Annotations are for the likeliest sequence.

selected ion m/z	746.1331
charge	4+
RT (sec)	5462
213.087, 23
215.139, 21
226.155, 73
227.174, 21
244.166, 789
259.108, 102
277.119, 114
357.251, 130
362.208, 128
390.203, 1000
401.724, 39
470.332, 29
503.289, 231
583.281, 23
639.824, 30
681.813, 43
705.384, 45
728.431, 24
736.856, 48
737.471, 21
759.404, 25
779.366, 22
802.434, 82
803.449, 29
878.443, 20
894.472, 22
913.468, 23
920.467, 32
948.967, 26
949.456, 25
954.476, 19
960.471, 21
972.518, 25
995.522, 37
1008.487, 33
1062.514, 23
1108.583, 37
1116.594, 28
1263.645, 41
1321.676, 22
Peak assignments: y7 at 705.384 | y8 +P at 802.434 | y8^2+ at 401.724 | y12 at 1263.645 | y17^2+ at 920.467 | y18^2+ +G at 948.967 | y21^2+ +GGI at 1062.514 | b8 at 759.404 | b11 +VGG at 972.518 | y9-H2O at 913.468
Sequences that fit:
1. AAGGIELFVGGIGPDGH[Carbamidomethyl]IAFNEPGSSLVSR	doubtful
2. AAGGIELFVGGIGPD[Carbamidomethyl]GHIAFNEPGSSLVSR	doubtful
Positional isomers that this scan does not fully resolve.
Neutral mass: 2980.503 Da

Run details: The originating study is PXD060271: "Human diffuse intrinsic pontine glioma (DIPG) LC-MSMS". Biological source: Homo sapiens. Digestion was done with trypsin. Acquisition: HCD on Q Exactive HF.